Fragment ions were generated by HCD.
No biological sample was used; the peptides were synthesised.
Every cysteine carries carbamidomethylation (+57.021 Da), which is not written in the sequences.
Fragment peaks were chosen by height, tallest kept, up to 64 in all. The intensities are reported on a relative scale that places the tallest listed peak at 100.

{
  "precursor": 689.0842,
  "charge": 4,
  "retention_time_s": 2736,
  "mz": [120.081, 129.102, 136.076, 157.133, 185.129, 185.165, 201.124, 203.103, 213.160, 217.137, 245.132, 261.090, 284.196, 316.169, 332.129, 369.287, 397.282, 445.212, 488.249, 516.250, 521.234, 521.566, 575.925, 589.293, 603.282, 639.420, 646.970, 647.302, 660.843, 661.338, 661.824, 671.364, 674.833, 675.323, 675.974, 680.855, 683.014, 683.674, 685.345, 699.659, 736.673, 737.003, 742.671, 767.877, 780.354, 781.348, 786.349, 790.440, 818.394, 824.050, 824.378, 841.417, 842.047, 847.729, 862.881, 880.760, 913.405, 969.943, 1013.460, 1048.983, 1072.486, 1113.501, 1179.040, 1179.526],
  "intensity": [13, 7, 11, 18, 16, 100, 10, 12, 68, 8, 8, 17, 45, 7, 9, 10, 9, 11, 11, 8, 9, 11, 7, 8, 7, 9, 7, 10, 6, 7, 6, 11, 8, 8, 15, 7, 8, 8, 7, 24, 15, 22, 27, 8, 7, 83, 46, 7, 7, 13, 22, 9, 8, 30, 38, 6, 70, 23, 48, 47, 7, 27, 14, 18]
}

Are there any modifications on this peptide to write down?
No, nothing to report.

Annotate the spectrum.
316.169: y4^2, 781.348: y12^2, 521.234: y12^3, 862.881: y13^2 +Y, 913.405: y14^2 +T, 969.943: y15^2 +L, 646.970: y15^3, 1013.460: y16^2 +S, 675.974: y16^3, 1048.983: y17^2 +A, 699.659: y17^3, 1113.501: y18^2 +E, 742.671: y18^3, 1179.040: y19^2 +M, 786.349: y19^3, 824.050: y20^3 +L, 847.729: y21^3 +A, 880.760: y22^3 +V, 213.160: b2 +LV, 284.196: b3 +A, 397.282: b4 +L, 685.345: y5-17, 185.165: a2, 369.287: a4, 157.133: int. AL-28, 185.129: int. AL, 201.124: int. SL, 217.137: int. LM-28, 245.132: int. LM, 261.090: int. ME, 332.129: int. MEA, 445.212: int. ALME, 120.081: immonium F, 136.076: immonium Y, 521.566: y12^3+i, 647.302: y15^3+i, 824.378: y20^3+i

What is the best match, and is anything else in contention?
LVALMEASLTYPSHCCAFANWRR 99%

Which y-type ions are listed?
y4, y12, y13, y14, y15, y16, y17, y18, y19, y20, y21 and y22.

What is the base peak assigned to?
m/z: 185.165 | Ion: a2 | Description: the first 2 residues (LV), charge 1+, minus CO

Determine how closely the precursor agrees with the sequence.
Error +1.5 ppm vs. calculated m/z 689.0832.

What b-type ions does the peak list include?
b2, b3 and b4.